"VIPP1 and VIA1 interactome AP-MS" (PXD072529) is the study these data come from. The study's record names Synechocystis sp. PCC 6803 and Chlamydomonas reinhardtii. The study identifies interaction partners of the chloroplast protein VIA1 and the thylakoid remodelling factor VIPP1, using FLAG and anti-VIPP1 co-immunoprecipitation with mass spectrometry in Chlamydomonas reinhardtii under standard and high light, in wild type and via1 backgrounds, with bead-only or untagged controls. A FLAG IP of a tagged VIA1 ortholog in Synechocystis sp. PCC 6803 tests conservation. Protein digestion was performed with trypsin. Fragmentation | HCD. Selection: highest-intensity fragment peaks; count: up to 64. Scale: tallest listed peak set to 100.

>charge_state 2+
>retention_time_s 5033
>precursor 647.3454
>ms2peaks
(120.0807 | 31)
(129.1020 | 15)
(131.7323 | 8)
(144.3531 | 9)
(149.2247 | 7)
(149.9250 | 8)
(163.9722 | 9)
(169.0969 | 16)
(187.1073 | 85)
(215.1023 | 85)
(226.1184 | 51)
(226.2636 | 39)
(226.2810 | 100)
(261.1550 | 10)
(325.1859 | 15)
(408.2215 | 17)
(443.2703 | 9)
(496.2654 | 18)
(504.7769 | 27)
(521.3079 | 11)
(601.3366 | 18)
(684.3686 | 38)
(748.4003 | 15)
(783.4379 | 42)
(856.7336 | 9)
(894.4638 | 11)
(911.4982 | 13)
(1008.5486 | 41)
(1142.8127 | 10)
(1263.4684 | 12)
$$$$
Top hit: DVAPQVYLFNK (0.99)
Mods: none
Monoisotopic mass: 1292.6765 Da
Precursor error: -0.2 ppm
Backbone bonds with an ion: 8 of 10
Protein match: Suppressor of forked domain-containing protein (CHLRE_12g506050v5, A0A2K3D2X4)
Organism: Chlamydomonas reinhardtii
Precursor neutral mass: 1292.676 Da
Stretches of unproven order: D1-V2, N10-K11
Peak assignments: y2 261.1550, y3 408.2215, y4 521.3079, y5 684.3686, y6 783.4379, y7 911.4982, y8 1008.5486, y8^2 504.7769, b2 215.1023, y1-H2O 129.1020, y7-NH3 894.4638, y8-NH3^2 496.2654, a2 187.1073, AP internal 169.0969, PQ internal 226.1184, PQV internal 325.1859, PQVYL internal 601.3366, PQVYLF internal 748.4003, Imm-F 120.0807